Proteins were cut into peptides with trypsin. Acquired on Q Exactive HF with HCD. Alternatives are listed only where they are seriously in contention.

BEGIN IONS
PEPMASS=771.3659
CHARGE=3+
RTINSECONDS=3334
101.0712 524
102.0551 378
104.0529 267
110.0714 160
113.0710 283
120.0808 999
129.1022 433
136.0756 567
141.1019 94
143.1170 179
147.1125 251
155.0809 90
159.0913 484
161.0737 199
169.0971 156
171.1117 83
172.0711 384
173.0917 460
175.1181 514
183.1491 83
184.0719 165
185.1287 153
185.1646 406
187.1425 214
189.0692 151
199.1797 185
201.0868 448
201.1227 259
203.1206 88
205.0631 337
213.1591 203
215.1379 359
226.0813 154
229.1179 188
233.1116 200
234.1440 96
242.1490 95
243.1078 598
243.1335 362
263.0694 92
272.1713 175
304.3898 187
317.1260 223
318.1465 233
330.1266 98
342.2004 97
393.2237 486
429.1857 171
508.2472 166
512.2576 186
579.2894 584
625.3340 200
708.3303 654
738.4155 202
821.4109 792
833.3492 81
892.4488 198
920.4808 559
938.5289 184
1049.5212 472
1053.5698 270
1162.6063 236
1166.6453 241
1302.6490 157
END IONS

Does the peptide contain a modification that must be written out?
Yes, the peptide bears oxidation on M12.

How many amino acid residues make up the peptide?
Length: 22 residues.

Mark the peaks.
175.12 (y1), 393.22 (y3), 508.25 (y4), 579.29 (y5), 708.33 (y6), 821.41 (y7), 920.48 (y8), 1049.52 (y9), 1162.61 (y10), 189.07 (b2), 317.13 (b3), 833.35 (b9), 161.07 (a2), 318.15 (internal-IGM(ox)), 342.20 (internal-IEV), 101.07 (Imm-Q), 102.06 (Imm-E), 104.05 (Imm-M), 120.08 (Imm-F)

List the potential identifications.
GMQSESGGVIGM(ox)IEVIEADFAR (very strong)

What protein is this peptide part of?
Tubulin-specific chaperone A (PCOR1329_LOCUS4157, A0ABN9PLZ8, Prorocentrum cordatum), residues 29 to 50.